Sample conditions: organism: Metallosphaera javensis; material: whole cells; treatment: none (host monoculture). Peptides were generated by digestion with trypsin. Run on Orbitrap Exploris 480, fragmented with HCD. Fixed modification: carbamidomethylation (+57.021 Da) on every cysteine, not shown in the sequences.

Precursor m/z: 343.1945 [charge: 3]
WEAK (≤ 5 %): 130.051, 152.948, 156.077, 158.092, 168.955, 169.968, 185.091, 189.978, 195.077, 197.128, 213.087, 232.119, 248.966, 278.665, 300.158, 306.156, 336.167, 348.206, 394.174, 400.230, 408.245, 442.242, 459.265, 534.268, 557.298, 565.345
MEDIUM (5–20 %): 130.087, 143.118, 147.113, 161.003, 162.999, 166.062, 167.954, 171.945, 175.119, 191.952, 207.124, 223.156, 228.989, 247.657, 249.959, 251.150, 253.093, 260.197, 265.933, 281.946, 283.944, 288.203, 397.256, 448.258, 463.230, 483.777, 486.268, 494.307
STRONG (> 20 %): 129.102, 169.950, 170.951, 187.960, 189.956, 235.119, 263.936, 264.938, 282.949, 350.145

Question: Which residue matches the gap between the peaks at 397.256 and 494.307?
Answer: Delta = 97.051; match: proline (P) (residue mass 97.053).

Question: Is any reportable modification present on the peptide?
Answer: Modifications to report: none.

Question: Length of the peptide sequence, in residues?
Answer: 9 amino acid residues.

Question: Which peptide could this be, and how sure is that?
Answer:
1. PDHLAPHLK, firm, 99%

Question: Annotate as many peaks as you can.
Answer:
m/z 129.102: y1-H2O
m/z 130.087: y1-NH3
m/z 147.113: y1
m/z 185.091: a2
m/z 195.077: b2-H2O
m/z 213.087: b2
m/z 232.119: b4++
m/z 247.657: y4++
m/z 260.197: y2
m/z 350.145: b3
m/z 397.256: y3
m/z 408.245: y7++
m/z 463.230: b4
m/z 494.307: y4
m/z 534.268: b5
m/z 565.345: y5